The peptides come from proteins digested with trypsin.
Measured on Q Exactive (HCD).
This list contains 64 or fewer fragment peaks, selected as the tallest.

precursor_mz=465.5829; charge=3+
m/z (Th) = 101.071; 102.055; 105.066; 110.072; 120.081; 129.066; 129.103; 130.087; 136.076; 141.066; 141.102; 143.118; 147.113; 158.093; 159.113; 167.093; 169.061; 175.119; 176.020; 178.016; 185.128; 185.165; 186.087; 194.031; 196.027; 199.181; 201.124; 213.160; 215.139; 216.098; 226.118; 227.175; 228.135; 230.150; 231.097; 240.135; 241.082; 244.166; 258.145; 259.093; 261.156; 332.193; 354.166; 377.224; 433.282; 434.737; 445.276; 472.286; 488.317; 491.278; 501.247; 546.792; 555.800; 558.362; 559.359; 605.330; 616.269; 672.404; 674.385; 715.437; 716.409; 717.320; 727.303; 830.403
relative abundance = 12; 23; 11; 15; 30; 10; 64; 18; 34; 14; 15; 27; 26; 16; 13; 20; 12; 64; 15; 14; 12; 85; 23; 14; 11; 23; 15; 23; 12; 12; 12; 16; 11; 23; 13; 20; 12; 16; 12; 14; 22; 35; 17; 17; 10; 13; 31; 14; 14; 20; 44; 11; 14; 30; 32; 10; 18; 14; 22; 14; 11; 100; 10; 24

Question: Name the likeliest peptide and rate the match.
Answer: ANVELDH(+57.02)ATLVR (90%)

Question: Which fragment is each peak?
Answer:
mz,ion
175.119,y1
488.317,y4
559.359,y5
377.224,y6++
434.737,y7++
491.278,y8++
555.800,y9++
605.330,y10++
186.087,b2
546.792,y9-H2O++
169.061,b2-NH3
158.093,a2
102.055,E immonium
110.072,H immonium

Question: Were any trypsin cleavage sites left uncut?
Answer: No.

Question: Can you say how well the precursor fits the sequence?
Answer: The calculated m/z is 465.5844, so the error is -3.2 ppm.

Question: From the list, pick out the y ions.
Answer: y1, y4, y5, y6, y7, y8, y9 and y10.

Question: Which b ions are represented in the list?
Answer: b2.